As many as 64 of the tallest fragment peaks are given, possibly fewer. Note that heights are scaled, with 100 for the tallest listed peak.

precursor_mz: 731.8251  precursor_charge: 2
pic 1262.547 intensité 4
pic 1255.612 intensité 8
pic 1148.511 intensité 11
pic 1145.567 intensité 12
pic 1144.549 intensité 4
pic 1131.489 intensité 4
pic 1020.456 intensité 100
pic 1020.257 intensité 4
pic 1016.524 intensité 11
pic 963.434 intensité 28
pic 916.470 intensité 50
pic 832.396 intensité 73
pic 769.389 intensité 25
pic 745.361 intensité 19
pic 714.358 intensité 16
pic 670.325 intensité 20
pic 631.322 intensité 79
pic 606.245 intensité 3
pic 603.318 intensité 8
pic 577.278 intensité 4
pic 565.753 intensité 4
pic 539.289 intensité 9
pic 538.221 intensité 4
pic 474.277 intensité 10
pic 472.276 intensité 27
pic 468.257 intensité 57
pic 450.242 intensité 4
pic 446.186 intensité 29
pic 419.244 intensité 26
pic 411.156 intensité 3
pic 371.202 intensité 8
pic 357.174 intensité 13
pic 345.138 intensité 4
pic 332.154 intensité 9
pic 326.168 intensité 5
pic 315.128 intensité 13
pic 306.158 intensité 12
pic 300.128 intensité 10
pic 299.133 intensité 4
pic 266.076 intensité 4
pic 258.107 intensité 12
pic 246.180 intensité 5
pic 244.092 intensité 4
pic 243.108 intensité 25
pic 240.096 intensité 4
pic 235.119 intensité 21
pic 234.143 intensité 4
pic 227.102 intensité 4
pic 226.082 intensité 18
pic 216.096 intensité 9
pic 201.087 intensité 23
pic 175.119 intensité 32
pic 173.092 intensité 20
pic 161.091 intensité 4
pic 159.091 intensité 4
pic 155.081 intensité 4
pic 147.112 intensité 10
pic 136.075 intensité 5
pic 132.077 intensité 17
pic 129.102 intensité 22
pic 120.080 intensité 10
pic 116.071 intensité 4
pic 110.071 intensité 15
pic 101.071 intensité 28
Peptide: AENQGMSNPDIMR (very strong)
Mods: none
Calculated mass: 1461.6340 Da
Explained intensity: 53%
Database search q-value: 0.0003
Protein: HMG box domain-containing protein (NEMVEDRAFT_v1g88472, A7RP25)
Position in protein: 32-44
Measured neutral mass: 1461.636 Da
Fragment matches: y1 175.119, y2 306.158, y3 419.244, y5 631.322, y6 745.361, y7 832.396, y8 963.434, y9 1020.456, y10 1148.511, y11 1262.547, b2 201.087, b3 315.128, y10-NH3 1131.489, y10-H2O^2 565.753, a2 173.092, int. EN-CO 216.096, int. EN-H2O 226.082, int. NQ 243.108, int. EN 244.092, int. SNP 299.133, int. NQG 300.128, int. PDI 326.168, Q immonium 101.071

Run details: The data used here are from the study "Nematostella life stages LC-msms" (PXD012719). Material from Nematostella vectensis was analysed. Protein digestion was performed with trypsin. MS/MS acquired on Q Exactive. Processing: isotope clusters collapsed and converted to charge 1; other peaks left as measured.